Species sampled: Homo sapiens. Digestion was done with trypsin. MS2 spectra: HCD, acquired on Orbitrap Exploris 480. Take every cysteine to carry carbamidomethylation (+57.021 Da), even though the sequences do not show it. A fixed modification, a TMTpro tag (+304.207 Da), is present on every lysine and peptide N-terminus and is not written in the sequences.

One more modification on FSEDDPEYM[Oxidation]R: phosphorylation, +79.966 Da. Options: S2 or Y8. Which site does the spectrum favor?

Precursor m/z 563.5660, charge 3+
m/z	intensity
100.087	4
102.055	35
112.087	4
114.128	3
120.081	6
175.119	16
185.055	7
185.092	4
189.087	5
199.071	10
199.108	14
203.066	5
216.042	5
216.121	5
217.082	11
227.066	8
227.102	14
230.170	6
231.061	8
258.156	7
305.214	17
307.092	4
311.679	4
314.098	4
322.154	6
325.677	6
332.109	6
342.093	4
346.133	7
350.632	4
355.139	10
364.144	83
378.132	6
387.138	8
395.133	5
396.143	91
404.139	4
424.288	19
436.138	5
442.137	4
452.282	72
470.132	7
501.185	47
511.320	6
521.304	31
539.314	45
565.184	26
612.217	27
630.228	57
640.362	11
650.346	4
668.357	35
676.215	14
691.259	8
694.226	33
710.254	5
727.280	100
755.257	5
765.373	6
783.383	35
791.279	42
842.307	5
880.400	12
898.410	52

Supporting ion data: y5++ at 396.143, b2 at 539.314 and b5 at 898.410. Fit: Y8, not S2. The residue carrying it is Y8: FSEDDPEY[Phospho]M[Oxidation]R.

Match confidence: 99%
Fragment ions: 175.119 (y1) | 322.154 (y2) | 565.184 (y3) | 694.226 (y4) | 791.279 (y5) | 396.143 (y5++) | 452.282 (b1) | 539.314 (b2) | 668.357 (b3) | 783.383 (b4) | 898.410 (b5) | 258.156 (y2-CH4SO) | 501.185 (y3-CH4SO) | 630.228 (y4-CH4SO) | 676.215 (y4-H2O) | 727.280 (y5-CH4SO) | 364.144 (y5-CH4SO++) | 387.138 (y5-H2O++) | 842.307 (y6-CH4SO) | 521.304 (b2-H2O) | 650.346 (b3-H2O) | 765.373 (b4-H2O) | 880.400 (b5-H2O) | 424.288 (a1) | 511.320 (a2) | 640.362 (a3) | 189.087 (int SE-CO) | 199.071 (int SE-H2O) | 199.108 (int PE-CO) | 203.066 (int DD-CO) | 217.082 (int SE) | 227.102 (int PE) | 231.061 (int DD) | 314.098 (int SED-H2O) | 332.109 (int SED) | 470.132 (int PEY[Phospho]) | 102.055 (imm. E) | 112.087 (imm. R-NH3) | 120.081 (imm. F) | 216.042 (imm. Y(ph)) | 305.214 (cleaved tag)